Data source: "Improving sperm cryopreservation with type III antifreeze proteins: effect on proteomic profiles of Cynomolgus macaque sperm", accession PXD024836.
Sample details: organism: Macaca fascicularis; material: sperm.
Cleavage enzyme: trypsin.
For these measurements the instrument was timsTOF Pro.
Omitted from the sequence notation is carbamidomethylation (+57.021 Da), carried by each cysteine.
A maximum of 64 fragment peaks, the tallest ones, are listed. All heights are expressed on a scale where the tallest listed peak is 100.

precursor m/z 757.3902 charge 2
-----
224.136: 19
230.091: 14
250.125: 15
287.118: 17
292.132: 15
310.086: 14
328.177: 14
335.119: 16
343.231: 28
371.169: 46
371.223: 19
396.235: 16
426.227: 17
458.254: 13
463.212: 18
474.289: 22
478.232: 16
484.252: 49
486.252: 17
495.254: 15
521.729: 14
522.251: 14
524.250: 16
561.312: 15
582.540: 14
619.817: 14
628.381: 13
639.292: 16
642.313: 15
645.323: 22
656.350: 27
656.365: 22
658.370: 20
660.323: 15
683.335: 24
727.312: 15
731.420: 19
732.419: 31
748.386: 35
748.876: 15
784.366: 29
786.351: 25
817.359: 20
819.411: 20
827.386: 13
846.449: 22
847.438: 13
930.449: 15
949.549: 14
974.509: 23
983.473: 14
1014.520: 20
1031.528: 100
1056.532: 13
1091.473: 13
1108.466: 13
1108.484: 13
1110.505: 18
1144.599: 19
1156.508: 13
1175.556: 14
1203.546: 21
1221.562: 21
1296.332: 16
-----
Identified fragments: 748.386 -> precursor-H2O++; 343.231 -> y3; 658.370 -> y6; 224.136 -> b2-H2O; 478.232 -> b5-NH3; 642.313 -> b6; 748.876 -> precursor-NH3++; 495.254 -> b5; 1056.532 -> b10; 458.254 -> y4
Candidates:
1. QIAE(-h2o)AFDVLSDPVK (doubtful, 15%)
2. QIAEAFD(-h2o)VLSDPVK (doubtful, 15%)
3. something else (leaning, 70%)
The site of the modification is ambiguous.
Precursor neutral mass: 1512.766 Da